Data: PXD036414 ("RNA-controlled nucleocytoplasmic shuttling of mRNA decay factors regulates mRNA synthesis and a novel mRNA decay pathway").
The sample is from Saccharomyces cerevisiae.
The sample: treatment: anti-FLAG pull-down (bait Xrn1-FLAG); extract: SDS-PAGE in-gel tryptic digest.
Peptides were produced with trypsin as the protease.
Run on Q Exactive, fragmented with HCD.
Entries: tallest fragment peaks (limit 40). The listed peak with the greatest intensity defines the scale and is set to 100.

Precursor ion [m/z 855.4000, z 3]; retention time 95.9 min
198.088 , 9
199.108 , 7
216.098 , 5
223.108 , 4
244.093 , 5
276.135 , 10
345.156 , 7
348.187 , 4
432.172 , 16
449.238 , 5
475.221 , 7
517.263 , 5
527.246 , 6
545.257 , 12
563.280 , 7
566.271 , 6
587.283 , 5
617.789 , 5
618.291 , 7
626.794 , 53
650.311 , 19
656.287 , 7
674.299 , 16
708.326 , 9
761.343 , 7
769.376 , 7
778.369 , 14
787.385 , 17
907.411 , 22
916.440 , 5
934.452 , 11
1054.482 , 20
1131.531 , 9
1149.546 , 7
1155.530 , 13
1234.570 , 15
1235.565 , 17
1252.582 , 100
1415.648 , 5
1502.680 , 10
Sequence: TSQDIELFQSYPTFEQSNTNSK (very strong, 99%)
Intensity explained: 96%; Cleavages seen: 16 of 21; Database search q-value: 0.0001; Protein: Eukaryotic translation initiation factor 2A (YGR054W, P53235); Organism: Saccharomyces cerevisiae; Stretches of unproven order: T1-D4, N20-K22
Fragment assignments: {"internal SQ-H2O": 198.088, "internal PT": 199.108, "internal SQ": 216.098, "internal QD": 244.093, "internal FQ": 276.135, "y3": 348.187, "b4": 432.172, "y4": 449.238, "internal PTFE": 475.221, "a5": 517.263, "b5-H2O": 527.246, "b5": 545.257, "y5": 563.280, "y11-H2O²⁺": 617.789, "y11-H2O²⁺ iso1": 618.291, "y11²⁺": 626.794, "y6": 650.311, "b6-H2O": 656.287, "b6": 674.299, "y12²⁺": 708.326, "y7-NH3": 761.343, "b7-H2O": 769.376, "y7": 778.369, "b7": 787.385, "y8": 907.411, "b8-H2O": 916.440, "b8": 934.452, "y9": 1054.482, "b10-H2O": 1131.531, "b10": 1149.546, "y10": 1155.530, "y11-H2O": 1234.570, "y11-NH3": 1235.565, "y11": 1252.582, "y12": 1415.648, "y13": 1502.680}